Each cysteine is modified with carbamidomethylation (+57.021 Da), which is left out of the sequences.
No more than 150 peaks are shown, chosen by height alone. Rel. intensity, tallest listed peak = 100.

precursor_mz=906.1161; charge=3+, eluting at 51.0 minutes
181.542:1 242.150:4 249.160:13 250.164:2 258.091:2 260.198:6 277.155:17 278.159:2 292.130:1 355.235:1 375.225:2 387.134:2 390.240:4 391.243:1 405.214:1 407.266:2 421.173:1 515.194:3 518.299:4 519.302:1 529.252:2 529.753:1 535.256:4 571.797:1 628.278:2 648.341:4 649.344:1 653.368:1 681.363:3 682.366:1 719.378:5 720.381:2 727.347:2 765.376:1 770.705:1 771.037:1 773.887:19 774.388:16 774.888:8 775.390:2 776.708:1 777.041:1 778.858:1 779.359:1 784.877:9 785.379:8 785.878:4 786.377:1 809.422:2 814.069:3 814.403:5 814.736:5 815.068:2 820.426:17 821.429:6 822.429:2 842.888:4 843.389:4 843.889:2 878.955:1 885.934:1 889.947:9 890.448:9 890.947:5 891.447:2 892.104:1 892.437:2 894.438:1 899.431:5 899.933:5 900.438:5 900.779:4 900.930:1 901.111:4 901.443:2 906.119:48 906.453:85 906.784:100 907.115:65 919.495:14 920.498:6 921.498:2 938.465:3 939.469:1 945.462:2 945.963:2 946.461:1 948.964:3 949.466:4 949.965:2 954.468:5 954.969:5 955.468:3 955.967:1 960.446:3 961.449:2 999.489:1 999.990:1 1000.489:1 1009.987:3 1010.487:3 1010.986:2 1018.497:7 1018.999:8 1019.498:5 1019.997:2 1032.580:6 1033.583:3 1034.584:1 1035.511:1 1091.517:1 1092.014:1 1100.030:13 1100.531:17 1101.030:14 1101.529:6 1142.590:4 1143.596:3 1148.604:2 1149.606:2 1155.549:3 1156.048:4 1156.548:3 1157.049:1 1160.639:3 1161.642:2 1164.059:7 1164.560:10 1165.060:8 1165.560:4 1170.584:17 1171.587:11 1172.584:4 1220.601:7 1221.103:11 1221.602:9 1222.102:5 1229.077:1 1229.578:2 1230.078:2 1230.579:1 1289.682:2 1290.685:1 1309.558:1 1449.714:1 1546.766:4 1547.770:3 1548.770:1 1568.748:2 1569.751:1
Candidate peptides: {"YLLQYQEPIPCEQLVTALCDIK with a sodium ion in place of a proton (+21.982 Da) (unlocalised)": "90%"}
Species: Homo sapiens | Observed mass: 2715.326 Da
Interpreted peaks:
ion	m/z
int LQ	242.150
a2+	249.160
a2+ M+1	250.164
int PC	258.091
y2+	260.198
b2+	277.155
b2+ M+1	278.159
int QY	292.130
int LLQ	355.235
y3+	375.225
int PCE	387.134
b3+	390.240
b3+ M+1	391.243
int LQY	405.214
int PCEQ	515.194
b4+	518.299
b4+ M+1	519.302
y4+	535.256
int PCEQL	628.278
y5+	648.341
y5+ M+1	649.344
a5+	653.368
b5+	681.363
b5+ M+1	682.366
y6+	719.378
y6+ M+1	720.381
int PCEQLV	727.347
y13-NH3++	765.376
y13++	773.887
y13++ M+1	774.388
y13++ M+2	774.888
y13++ M+3	775.390
b6+	809.422
y20+++	814.069
y20+++ M+1	814.403
y20+++ M+2	814.736
y20+++ M+3	815.068
y7+	820.426
y7+ M+1	821.429
y7+ M+2	822.429
y15++	878.955
precursor+++	906.119
precursor+++ M+1	906.453
precursor+++ M+2	906.784
precursor+++ M+3	907.115
y8+	919.495
y8+ M+1	920.498
y8+ M+2	921.498
y16-H2O++	945.462
y16-H2O++ M+1	945.963
y16-H2O++ M+2	946.461
y16++	954.468
y16++ M+1	954.969
y16++ M+2	955.468
y16++ M+3	955.967
b7+	960.446
b7+ M+1	961.449
y17-NH3++	1009.987
y17-NH3++ M+1	1010.487
y17-NH3++ M+2	1010.986
y17++	1018.497
y17++ M+1	1018.999
y17++ M+2	1019.498
y17++ M+3	1019.997
y9+	1032.580
y9+ M+1	1033.583
y9+ M+2	1034.584
y18-NH3++	1091.517
y18-NH3++ M+1	1092.014
y18++	1100.030
y18++ M+1	1100.531
y18++ M+2	1101.030
y18++ M+3	1101.529
a9+	1142.590
a9+ M+1	1143.596
y19-NH3++	1155.549
y19-NH3++ M+1	1156.048
y19-NH3++ M+2	1156.548
y19-NH3++ M+3	1157.049
y10+	1160.639
y10+ M+1	1161.642
y19++	1164.059
y19++ M+1	1164.560
y19++ M+2	1165.060
y19++ M+3	1165.560
b9+	1170.584
b9+ M+1	1171.587
b9+ M+2	1172.584
y20++	1220.601
y20++ M+1	1221.103
y20++ M+2	1221.602
y20++ M+3	1222.102
y11+	1289.682
y11+ M+1	1290.685
y12+	1449.714
y13+	1546.766
y13+ M+1	1547.770
y13+ M+2	1548.770

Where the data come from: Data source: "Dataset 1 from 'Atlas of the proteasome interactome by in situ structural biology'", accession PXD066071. The material is from Homo sapiens. Cells crosslinked with SDA and UV, streptavidin pull-down, TEV elution, digestion; peptides fractionated by size exclusion (Superdex 30) then SCX; Orbitrap Eclipse, BoxCar acquisition, optional FAIMS. Sample details: treatment: in situ SDA crosslinking with UV; fraction: SEC fraction 5. Proteins were proteolysed with trypsin. Measured on Orbitrap Eclipse.